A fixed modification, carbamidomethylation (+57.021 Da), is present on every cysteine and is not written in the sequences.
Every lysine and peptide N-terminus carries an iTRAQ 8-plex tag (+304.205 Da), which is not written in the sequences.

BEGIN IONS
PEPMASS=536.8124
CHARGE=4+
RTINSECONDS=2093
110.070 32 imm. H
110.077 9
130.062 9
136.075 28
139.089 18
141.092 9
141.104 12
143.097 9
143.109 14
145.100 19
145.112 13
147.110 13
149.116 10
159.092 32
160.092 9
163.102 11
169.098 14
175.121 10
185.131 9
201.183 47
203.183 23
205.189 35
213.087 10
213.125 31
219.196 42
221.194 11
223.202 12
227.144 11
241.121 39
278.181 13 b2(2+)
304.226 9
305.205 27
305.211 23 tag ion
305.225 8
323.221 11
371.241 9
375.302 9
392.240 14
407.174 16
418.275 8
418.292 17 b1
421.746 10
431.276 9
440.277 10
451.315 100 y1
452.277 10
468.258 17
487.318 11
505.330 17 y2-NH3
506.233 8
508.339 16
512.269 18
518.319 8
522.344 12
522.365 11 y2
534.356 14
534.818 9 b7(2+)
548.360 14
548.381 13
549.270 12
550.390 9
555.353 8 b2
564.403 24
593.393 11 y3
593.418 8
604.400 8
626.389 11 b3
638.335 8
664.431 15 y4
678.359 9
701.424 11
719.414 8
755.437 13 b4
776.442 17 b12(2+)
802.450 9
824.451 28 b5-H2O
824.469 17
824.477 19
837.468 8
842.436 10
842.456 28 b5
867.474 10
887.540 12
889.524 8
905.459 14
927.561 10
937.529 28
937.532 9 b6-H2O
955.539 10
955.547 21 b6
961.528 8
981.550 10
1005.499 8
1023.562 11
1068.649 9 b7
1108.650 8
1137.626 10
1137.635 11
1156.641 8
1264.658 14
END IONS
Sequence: IHAESLLLDSPAAAK
Confidence: 99%
Chemical formula: C82[13C]14H162N24[15N]2O28
Precursor mass error: -12.0 ppm
Matched intensity: 26%
Source protein: Oxysterol-binding protein (OSBPL3, A0ABI7YK70)
Precursor neutral mass: 2143.220 Da
Stretches of unproven order: L8-P11

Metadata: The sample derives from Felis catus. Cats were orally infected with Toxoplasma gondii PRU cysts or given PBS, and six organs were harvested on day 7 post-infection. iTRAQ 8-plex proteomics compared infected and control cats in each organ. Protein cleavage by trypsin. Mass spectrometer used: TripleTOF 5600.